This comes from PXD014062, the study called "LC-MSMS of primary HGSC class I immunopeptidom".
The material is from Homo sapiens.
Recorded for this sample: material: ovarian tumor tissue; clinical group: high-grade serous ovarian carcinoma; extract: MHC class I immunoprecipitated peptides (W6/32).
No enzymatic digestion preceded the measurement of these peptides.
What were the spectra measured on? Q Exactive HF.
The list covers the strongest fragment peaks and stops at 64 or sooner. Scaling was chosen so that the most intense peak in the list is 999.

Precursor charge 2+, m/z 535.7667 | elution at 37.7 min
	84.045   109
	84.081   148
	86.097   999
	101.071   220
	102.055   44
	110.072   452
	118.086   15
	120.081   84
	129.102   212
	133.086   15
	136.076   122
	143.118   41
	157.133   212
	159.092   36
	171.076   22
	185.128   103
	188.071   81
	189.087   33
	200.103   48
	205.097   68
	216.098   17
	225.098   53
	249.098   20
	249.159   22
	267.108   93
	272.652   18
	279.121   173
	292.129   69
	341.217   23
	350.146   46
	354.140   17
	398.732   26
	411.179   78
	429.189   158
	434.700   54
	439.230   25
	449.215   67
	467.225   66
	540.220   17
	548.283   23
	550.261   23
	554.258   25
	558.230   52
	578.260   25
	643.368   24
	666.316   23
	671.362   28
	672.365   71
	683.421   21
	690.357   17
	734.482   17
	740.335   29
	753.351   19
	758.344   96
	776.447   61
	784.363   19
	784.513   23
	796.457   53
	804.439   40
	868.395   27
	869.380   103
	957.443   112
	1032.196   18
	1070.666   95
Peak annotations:
mz,ion
205.10,y1 +W
292.13,y2 +S
429.19,y3 +H
558.23,y4 +E
758.34,y6 +SL
957.44,y8 +AQ
185.13,b2 +IA
411.18,y3-H2O
540.22,y4-H2O
740.34,y6-H2O
868.40,y7-H2O
869.38,y7-NH3
434.70,y7-H2O++
157.13,a2
200.10,internal AQ
216.10,internal QS
225.10,internal HS
249.10,internal EH-H2O
267.11,internal EH
354.14,internal EHS
467.23,internal SLEH
84.05,imm. E-H2O
86.10,imm. L/I
101.07,imm. Q
102.06,imm. E
110.07,imm. H
159.09,imm. W
Sequence: IAQSLEHSW (firm)
Chemical formula: C48H71N13O15
Error: -0.4 ppm
Intensity explained: 65%
Cleavages seen: 7 of 8
Taxon: Homo sapiens
Residues the ladder does not order: S4-L5